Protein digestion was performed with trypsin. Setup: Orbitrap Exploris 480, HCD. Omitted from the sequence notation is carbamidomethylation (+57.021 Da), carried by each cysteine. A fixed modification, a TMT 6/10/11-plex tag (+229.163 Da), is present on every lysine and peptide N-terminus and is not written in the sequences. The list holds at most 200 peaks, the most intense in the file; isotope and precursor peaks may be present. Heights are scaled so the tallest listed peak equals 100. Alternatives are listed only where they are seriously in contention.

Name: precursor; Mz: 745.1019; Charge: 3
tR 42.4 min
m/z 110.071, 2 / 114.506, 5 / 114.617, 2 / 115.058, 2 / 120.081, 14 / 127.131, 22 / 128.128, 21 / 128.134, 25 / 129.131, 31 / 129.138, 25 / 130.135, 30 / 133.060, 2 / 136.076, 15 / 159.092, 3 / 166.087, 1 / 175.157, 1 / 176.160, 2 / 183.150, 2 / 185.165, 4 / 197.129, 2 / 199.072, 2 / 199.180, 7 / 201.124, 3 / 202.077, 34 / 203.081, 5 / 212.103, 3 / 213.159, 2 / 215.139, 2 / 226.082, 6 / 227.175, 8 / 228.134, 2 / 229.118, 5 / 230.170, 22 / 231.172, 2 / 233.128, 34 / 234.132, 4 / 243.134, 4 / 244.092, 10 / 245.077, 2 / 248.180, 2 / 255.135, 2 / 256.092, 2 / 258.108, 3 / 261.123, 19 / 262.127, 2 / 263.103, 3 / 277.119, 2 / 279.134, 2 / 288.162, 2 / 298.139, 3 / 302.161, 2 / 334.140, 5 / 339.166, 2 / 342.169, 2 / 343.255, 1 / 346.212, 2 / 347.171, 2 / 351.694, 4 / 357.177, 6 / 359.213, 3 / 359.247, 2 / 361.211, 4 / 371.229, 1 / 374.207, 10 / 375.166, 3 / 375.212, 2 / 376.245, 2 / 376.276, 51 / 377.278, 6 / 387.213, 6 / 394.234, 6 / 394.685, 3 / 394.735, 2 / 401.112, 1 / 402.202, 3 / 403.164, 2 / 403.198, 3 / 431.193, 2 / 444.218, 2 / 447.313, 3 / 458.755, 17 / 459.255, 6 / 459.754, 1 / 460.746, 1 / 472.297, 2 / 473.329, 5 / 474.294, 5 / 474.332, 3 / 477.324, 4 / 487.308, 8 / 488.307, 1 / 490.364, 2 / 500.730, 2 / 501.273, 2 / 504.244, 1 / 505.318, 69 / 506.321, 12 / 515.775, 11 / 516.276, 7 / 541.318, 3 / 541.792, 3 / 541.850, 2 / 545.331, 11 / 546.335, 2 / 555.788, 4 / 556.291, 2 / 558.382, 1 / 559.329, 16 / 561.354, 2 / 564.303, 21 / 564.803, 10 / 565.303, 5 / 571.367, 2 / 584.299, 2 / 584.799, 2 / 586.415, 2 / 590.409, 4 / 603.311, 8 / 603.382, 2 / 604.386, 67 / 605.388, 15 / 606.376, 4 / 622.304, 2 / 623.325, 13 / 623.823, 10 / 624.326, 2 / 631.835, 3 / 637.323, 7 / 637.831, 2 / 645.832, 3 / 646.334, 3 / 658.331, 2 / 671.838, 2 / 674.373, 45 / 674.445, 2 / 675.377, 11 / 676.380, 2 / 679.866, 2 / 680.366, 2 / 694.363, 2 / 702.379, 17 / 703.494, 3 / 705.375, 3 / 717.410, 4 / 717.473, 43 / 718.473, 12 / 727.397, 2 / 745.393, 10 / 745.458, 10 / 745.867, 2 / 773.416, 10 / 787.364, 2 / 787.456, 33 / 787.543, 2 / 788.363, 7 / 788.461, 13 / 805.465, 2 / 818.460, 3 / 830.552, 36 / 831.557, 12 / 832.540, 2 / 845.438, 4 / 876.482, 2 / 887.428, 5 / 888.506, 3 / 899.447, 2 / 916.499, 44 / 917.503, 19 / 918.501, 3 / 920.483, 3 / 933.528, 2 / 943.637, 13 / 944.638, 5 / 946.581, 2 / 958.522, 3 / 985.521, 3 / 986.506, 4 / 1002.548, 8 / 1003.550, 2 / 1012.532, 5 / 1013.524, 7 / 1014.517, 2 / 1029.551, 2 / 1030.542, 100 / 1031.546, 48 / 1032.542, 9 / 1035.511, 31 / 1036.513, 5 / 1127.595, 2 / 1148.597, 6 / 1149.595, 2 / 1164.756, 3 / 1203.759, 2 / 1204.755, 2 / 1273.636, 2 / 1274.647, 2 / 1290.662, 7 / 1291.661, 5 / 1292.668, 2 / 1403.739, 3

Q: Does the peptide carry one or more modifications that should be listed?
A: No, none.

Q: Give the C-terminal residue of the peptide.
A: Lysine (K)

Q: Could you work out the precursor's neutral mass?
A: Evaluating 3 × (m/z − 1.00728) gives 2232.284 Da.

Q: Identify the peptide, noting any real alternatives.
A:
#1 MLAELENPYILLVEK - 99%

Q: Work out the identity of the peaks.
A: 127.131 = tag reporter, 128.128 = tag reporter, 128.134 = tag reporter, 129.131 = tag reporter, 129.138 = tag reporter, 130.135 = tag reporter, 136.076 = immonium Y, 185.165 = internal LV-CO, 199.180 = internal IL-CO, 201.124 = internal VE-CO, 212.103 = internal NP, 213.159 = internal LV, 215.139 = internal EL-CO, 226.082 = internal EN-H2O, 227.175 = internal IL, 229.118 = internal VE, 230.170 = intact tag, 231.172 = intact tag iso1, 233.128 = internal PY-CO, 234.132 = internal PY-CO iso1, 243.134 = internal EL, 244.092 = internal EN, 261.123 = internal PY, 262.127 = internal PY iso1, 339.166 = internal LEN-H2O, 357.177 = internal LEN, 359.247 = y1-NH3, 361.211 = b1, 374.207 = internal PYI, 375.166 = internal NPY, 375.212 = internal PYI iso1, 376.276 = y1, 377.278 = y1 iso1, 474.294 = b2, 487.308 = y2-H2O, 488.307 = y2-H2O iso1, 505.318 = y2, 506.321 = y2 iso1, 545.331 = b3, 546.335 = b3 iso1, 604.386 = y3, 605.388 = y3 iso1, 674.373 = b4, 675.377 = b4 iso1, 676.380 = b4 iso2, 717.473 = y4, 718.473 = y4 iso1, 787.456 = b5, 788.461 = b5 iso1, 830.552 = y5, 831.557 = y5 iso1, 888.506 = a6, 916.499 = b6, 917.503 = b6 iso1, 918.501 = b6 iso2, 943.637 = y6, 944.638 = y6 iso1, 1002.548 = a7, 1003.550 = a7 iso1, 1012.532 = b7-H2O, 1013.524 = b7-NH3, 1030.542 = b7, 1031.546 = b7 iso1, 1032.542 = b7 iso2, 1127.595 = b8, 1203.759 = y8, 1204.755 = y8 iso1, 1273.636 = b9-NH3, 1274.647 = b9-NH3 iso1, 1290.662 = b9, 1291.661 = b9 iso1, 1292.668 = b9 iso2, 1403.739 = b10

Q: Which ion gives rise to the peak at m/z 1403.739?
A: At m/z 1403.739 the ion is b10, which denotes the first 10 residues (MLAELENPYI), charge 1+.

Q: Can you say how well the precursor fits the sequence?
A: Error in ppm: -0.3 (calculated m/z 745.1021).

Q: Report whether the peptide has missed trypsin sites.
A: Missed sites: 0.